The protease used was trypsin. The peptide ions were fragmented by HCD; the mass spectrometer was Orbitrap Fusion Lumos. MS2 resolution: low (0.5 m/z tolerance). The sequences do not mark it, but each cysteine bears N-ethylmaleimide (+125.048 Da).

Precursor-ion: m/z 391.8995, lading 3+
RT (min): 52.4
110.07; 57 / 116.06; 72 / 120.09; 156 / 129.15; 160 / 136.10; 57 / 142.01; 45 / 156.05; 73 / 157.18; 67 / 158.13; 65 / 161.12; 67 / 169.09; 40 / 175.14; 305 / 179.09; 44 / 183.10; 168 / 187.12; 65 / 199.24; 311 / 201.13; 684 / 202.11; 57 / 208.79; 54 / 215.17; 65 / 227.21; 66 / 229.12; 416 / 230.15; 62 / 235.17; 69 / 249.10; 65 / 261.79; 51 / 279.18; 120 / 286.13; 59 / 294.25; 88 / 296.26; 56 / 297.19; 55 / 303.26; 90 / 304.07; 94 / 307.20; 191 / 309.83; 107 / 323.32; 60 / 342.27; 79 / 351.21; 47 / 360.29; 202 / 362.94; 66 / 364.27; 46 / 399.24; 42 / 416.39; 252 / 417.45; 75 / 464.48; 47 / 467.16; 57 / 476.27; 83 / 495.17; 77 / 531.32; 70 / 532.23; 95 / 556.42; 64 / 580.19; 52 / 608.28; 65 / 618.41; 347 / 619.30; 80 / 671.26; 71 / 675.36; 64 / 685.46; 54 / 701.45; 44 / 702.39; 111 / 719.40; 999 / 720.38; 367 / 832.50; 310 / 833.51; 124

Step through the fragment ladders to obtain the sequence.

Precursor m/z = 391.8995, charge = 3+, neutral mass = 1172.677 Da.

Take water plus a proton (19.018) as the start and read the y series from the C-terminus:
y1 175.14: +156.12 = R
y2 303.26: +128.12 = K/Q
y3 416.39: +113.13 = L/I
y4 531.32: +114.93 = D
y5 618.41: +87.09 = S
y6 719.40: +100.99 = T
y7 832.50: +113.10 = L/I
Last y ion to whole peptide (MH+): 341.18 = a gap (could be C(+125.05) + L/I, in either order)

b-ion series, N-terminus onward, starting at 1.007 (a proton):
b? 229.12: +228.11 = a stretch that the mass alone does not identify
b? 342.27: +113.15 = L/I
b? 556.42: +214.15 = a gap (could be D + V, or L/I + T, in either order)

That gives [gap 228.11]LLTSDL(K/Q)R; these steps do not settle the rest. L stands for leucine or isoleucine, which have the same mass.

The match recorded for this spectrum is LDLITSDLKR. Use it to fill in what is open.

LD weighs 228.111, for the gap of 228.11.
The whole peptide comes to 1172.676 Da, against 1172.677 measured.

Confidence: 99%
Ions assigned: 175.14 is y1, 201.13 is a2, 229.12 is b2, 303.26 is y2, 309.83 is y5++, 342.27 is b3, 360.29 is y6++, 416.39 is y3, 417.45 is y3 iso1, 531.32 is y4, 556.42 is b5, 618.41 is y5, 619.30 is y5 iso1, 701.45 is y6-H2O, 702.39 is y6-NH3, 719.40 is y6, 720.38 is y6 iso1, 832.50 is y7, 833.51 is y7 iso1